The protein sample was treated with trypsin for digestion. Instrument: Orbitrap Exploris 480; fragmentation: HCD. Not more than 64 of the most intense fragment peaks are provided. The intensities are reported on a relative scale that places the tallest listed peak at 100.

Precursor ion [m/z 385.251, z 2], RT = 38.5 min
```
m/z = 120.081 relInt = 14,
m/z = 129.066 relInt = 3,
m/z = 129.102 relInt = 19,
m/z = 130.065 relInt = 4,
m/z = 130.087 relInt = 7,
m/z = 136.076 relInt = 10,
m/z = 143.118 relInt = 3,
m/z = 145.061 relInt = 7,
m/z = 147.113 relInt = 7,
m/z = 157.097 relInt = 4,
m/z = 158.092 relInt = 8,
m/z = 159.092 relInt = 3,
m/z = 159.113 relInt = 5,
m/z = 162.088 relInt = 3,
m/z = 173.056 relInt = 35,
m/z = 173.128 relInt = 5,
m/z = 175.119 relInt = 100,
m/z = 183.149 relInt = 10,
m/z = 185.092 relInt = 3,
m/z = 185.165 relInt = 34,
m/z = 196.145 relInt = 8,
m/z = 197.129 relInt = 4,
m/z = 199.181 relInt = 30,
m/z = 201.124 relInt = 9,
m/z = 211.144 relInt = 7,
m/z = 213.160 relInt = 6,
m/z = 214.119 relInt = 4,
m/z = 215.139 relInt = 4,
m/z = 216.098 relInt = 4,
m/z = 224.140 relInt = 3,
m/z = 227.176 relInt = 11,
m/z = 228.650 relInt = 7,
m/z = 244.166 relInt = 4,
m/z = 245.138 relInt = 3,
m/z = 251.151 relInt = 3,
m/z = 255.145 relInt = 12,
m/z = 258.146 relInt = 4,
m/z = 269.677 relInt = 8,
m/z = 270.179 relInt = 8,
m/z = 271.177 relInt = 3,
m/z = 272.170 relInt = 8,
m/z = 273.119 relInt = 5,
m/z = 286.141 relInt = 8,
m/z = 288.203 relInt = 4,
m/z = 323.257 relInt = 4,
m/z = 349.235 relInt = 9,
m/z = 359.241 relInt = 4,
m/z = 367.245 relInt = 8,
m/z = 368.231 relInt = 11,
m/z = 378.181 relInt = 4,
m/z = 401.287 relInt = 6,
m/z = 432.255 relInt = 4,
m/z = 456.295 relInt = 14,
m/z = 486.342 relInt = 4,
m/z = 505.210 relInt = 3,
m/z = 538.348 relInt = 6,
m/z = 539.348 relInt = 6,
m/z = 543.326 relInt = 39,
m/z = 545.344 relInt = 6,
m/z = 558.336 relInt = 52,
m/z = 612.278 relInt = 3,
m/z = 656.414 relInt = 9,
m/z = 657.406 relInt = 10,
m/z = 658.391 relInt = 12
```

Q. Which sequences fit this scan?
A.
1. LLSPIAR | fairly high

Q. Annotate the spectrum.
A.
m/z 158.092: y1-NH3
m/z 175.119: y1
m/z 199.181: a2
m/z 227.176: b2
m/z 228.650: y4^2
m/z 272.170: y5^2
m/z 359.241: y3
m/z 456.295: y4
m/z 543.326: y5
m/z 656.414: y6

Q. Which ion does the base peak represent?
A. The peak at m/z 175.119 is assigned to y1, which represents the last residue (R), charge 1+.

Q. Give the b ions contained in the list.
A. b2.

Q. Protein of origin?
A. Nuclear control of ATPase protein 2 (NCA2, A0ABP0C914, Sporothrix eucalyptigena), residues 277 to 283; it is shared, with other genes numbering 2.

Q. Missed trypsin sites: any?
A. No, none.